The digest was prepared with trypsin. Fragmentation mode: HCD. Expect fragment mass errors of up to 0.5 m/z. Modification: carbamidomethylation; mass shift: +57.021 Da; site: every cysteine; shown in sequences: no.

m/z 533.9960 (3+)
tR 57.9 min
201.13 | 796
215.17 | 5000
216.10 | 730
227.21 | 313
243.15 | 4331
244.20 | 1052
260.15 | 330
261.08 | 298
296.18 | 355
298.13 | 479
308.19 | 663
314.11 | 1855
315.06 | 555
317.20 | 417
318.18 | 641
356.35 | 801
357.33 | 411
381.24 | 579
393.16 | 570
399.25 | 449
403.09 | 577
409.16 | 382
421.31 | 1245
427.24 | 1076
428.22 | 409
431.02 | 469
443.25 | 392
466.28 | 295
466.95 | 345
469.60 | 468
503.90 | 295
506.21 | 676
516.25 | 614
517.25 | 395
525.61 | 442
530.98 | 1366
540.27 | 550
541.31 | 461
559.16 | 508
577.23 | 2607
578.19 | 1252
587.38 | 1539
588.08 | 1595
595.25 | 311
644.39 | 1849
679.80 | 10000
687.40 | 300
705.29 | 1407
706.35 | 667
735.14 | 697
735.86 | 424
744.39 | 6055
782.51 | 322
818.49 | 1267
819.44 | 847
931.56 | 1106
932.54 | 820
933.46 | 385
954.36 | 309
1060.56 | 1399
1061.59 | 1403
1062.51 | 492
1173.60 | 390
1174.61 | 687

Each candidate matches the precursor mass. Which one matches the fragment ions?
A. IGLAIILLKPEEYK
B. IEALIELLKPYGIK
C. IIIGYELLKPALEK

B = IEALIELLKPYGIK.

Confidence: 99%
Fragment assignments: 215.17 -> a_2, 243.15 -> b_2, 260.15 -> y_2, 296.18 -> b_3-H2O, 314.11 -> b_3, 317.20 -> y_3, 399.25 -> a_4, 409.16 -> b_4-H2O, 427.24 -> b_4, 428.22 -> b_4 isotope, 466.28 -> y_8++, 530.98 -> y_9++, 540.27 -> b_5, 577.23 -> y_5, 578.19 -> y_5 isotope, 587.38 -> y_10++, 644.39 -> y_11++, 679.80 -> y_12++, 687.40 -> y_6-H2O, 705.29 -> y_6, 706.35 -> y_6 isotope, 744.39 -> y_13++, 782.51 -> b_7, 818.49 -> y_7, 819.44 -> y_7 isotope, 931.56 -> y_8, 932.54 -> y_8 isotope, 1060.56 -> y_9, 1173.60 -> y_10